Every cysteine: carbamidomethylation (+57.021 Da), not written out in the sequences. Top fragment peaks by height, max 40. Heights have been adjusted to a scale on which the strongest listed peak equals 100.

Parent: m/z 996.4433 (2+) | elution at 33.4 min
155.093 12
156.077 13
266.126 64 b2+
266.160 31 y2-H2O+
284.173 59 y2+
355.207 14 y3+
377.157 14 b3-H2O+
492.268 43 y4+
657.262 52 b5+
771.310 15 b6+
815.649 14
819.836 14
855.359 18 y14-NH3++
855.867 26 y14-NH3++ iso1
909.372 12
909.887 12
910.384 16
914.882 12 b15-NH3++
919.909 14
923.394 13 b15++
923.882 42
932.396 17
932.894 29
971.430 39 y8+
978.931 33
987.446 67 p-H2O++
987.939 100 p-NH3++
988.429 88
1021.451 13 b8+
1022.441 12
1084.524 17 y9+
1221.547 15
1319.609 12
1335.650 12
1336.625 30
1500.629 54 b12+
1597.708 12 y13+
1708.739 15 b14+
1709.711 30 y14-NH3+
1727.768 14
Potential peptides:
- HQEFDNHINSYDHAHK 0.99
PTMs: none
Molecular formula: C86H118N28O28
Monoisotopic mass: 1990.8670 Da
Explained intensity: 63%
Bonds covered: 10 of 15
Precursor neutral mass: 1990.872 Da
Stretches of unproven order: H1-Q2, F4-D5, N9-D12

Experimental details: The sample originates from Homo sapiens. The sample: run type: fraction series; strain: HEK293; material: cells; dose: 250 µg peptide; fraction: 05. Proteolysis was carried out with trypsin. Peptides were fragmented with HCD.